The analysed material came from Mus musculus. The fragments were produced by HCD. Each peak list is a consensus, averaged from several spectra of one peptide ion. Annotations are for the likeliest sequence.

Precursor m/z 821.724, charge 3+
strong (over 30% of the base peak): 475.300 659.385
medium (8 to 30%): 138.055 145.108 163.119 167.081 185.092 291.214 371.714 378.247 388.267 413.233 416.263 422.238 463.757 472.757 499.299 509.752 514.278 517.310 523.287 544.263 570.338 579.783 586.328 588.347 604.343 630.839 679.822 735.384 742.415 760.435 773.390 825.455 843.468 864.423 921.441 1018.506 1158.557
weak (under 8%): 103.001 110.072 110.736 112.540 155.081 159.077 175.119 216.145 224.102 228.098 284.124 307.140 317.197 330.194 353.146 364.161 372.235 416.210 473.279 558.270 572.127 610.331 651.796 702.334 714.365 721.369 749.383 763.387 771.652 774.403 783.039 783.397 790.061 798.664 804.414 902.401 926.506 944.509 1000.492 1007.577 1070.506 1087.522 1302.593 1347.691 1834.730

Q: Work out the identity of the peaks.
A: y1 at 291.214 | y2 at 378.247 | y3 at 475.300 | y4 at 604.343 | y5 at 735.384 | y6 at 864.423 | y7 at 921.441 | y8 at 1018.506 | y8²⁺ at 509.752 | b1 at 216.145 | b2 at 317.197 | b3 at 416.263 | b4 at 517.310 | b5 at 588.347 | b6 at 659.385 | b7 at 760.435 | y4-H2O at 586.328 | y8-H2O at 1000.492 | y9-H3PO4 at 1087.522 | y9-H3PO4²⁺ at 544.263 | y10-H3PO4 at 1158.557 | y10-H3PO4²⁺ at 579.783 | y12-H3PO4 at 1302.593 | y13-H3PO4²⁺ at 702.334 | b4-H2O at 499.299 | b5-H2O at 570.338 | b7-H2O at 742.415 | b8-H2O at 843.468 | b9-H2O at 944.509 | b14-H3PO4 at 1347.691 | a3 at 388.267 | internal PG at 155.081 | internal TG at 159.077 | internal PS-H2O at 167.081 | internal PS at 185.092 | internal PGE at 284.124 | cleaved tag at 145.108

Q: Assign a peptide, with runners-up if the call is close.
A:
#1 [iTRAQ4plex]-ATVTAATTTTGSAS[Phospho]PGEMEPSK[iTRAQ4plex]	0.85
#2 [iTRAQ4plex]-ATVTAATT[Phospho]TTGSASPGEMEPSK[iTRAQ4plex]	0.05
Same sequence; the site is what is uncertain.